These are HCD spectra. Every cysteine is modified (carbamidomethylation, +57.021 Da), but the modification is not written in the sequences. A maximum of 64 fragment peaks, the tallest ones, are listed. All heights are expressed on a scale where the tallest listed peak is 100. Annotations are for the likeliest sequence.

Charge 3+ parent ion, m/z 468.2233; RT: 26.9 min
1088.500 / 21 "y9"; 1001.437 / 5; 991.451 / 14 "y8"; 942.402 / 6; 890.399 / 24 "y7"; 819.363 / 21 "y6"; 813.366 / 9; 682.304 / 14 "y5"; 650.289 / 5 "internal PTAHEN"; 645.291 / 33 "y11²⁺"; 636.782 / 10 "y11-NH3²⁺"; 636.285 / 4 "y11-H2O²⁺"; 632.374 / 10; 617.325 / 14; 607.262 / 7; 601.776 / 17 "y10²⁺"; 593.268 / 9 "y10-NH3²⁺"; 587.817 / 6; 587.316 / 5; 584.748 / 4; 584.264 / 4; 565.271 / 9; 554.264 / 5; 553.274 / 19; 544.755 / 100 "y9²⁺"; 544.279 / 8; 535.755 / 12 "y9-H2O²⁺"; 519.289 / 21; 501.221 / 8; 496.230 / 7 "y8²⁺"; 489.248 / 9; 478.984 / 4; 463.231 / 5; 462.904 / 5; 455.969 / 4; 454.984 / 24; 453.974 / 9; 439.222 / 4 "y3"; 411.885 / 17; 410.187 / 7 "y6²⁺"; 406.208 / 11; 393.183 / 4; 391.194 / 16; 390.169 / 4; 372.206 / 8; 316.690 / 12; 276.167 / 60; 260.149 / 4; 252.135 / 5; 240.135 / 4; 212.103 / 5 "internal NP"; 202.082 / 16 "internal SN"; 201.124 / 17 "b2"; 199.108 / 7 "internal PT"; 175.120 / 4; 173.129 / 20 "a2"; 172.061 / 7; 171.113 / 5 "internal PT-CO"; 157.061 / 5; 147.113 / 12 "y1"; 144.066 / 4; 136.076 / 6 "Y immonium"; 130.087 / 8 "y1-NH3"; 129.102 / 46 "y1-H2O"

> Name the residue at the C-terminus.
The residue is lysine (K).

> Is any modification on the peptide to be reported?
Modifications to report: none.

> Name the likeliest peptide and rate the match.
ISNPTAHENYEK - 99%

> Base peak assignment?
Peak at m/z 544.755, assigned y9²⁺: the last 9 residues (PTAHENYEK), charge 2+.